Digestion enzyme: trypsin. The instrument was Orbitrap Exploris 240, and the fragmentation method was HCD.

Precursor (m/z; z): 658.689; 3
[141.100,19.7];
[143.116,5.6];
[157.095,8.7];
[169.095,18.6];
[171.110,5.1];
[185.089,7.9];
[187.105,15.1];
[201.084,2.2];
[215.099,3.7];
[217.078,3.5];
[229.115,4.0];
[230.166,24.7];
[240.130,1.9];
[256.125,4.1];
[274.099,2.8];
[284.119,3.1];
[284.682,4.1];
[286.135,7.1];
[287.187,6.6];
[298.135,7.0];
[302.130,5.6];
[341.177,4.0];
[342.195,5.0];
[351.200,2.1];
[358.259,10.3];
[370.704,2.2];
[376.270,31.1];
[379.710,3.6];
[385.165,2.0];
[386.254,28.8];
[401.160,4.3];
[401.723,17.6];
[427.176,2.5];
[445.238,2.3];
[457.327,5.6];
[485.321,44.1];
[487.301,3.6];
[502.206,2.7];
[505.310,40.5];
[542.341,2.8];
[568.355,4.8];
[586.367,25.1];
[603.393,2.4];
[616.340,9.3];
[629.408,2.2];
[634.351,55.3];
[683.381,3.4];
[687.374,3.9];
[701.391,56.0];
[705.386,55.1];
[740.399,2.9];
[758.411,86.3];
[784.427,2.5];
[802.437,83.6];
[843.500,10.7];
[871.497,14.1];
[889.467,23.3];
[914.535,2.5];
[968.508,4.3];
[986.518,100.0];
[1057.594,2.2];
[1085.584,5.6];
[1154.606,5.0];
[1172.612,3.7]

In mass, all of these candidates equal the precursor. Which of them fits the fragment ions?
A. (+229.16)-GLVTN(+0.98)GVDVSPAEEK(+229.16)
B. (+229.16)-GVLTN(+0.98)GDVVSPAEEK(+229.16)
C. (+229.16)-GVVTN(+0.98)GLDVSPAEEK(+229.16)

Choice C ((+229.16)-GVVTN(+0.98)GLDVSPAEEK(+229.16)).

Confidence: 99%
What each peak is: {"376.270": "y1", "505.310": "y2", "634.351": "y3", "705.386": "y4", "802.437": "y5", "401.723": "y5²⁺", "889.467": "y6", "445.238": "y6²⁺", "287.187": "b1", "386.254": "b2", "485.321": "b3", "586.367": "b4", "701.391": "b5", "758.411": "b6", "871.497": "b7", "986.518": "b8", "1085.584": "b9", "1172.612": "b10", "487.301": "y2-H2O", "616.340": "y3-H2O", "687.374": "y4-H2O", "784.427": "y5-H2O", "568.355": "b4-H2O", "683.381": "b5-H2O", "740.399": "b6-H2O", "968.508": "b8-H2O", "1154.606": "b10-H2O", "358.259": "a2", "457.327": "a3", "843.500": "a7", "1057.594": "a9", "141.100": "int(PA-CO)", "143.116": "int(GL-CO)", "157.095": "int(SP-CO)", "169.095": "int(PA)", "171.110": "int(GL)", "185.089": "int(SP)", "187.105": "int(VS)", "201.084": "int(AE)", "215.099": "int(DV)", "217.078": "int(TN(+0.98))", "229.115": "int(LD)", "256.125": "int(SPA)", "274.099": "int(TN(+0.98)G)", "284.119": "int(DVS-H2O)", "286.135": "int(N(+0.98)GL)", "298.135": "int(PAE)", "302.130": "int(DVS)", "385.165": "int(SPAE)", "401.160": "int(N(+0.98)GLD)", "427.176": "int(PAEE)", "230.166": "whole tag"}